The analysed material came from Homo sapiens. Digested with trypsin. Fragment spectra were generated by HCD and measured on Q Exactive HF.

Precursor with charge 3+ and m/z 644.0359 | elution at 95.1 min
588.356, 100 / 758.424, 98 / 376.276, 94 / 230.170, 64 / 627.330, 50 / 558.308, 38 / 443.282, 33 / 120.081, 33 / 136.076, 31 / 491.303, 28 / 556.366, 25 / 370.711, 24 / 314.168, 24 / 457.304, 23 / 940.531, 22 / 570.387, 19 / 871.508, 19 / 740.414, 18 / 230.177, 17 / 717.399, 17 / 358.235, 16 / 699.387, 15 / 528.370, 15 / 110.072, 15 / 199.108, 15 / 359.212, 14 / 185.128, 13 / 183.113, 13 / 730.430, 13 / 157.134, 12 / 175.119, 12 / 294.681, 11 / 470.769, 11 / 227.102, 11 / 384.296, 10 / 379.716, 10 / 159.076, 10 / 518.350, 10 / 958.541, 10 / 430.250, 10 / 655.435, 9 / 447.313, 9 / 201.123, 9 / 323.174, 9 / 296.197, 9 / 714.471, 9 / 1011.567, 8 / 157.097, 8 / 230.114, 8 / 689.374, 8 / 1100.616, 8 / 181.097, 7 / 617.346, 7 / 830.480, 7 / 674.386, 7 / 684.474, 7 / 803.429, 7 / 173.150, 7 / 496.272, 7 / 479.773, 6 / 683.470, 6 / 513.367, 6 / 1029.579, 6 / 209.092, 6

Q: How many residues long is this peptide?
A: 14 amino acid residues.

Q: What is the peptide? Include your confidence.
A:
  (tmt)-EAQSLISAAIEPDK(tmt), probability 0.99

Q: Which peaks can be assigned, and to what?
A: 376.276 is y_1, 491.303 is y_2, 588.356 is y_3, 294.681 is y_3++, 717.399 is y_4, 830.480 is y_5, 359.212 is b_1, 430.250 is b_2, 558.308 is b_3, 758.424 is b_5, 871.508 is b_6, 958.541 is b_7, 1029.579 is b_8, 1100.616 is b_9, 699.387 is y_4-H2O, 627.330 is b_4-H2O, 740.414 is b_5-H2O, 940.531 is b_7-H2O, 1011.567 is b_8-H2O, 730.430 is a_5, 157.134 is internal-AI-CO, 159.076 is internal-SA, 183.113 is internal-SL-H2O, 185.128 is internal-AI, 199.108 is internal-EP-CO, 201.123 is internal-SL, 209.092 is internal-EP-H2O, 227.102 is internal-EP, 230.114 is internal-SAA, 314.168 is internal-AIE, 230.170 is whole tag

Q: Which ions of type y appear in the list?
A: y1, y2, y3, y4 and y5.

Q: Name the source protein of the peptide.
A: Serine/arginine-rich splicing factor 11 (SRSF11, Q05519), residues 228 to 241.

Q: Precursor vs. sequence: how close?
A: The theoretical m/z is 644.0348, which gives an error of +1.8 ppm.

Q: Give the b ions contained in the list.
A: b1, b2, b3, b5, b6, b7, b8 and b9.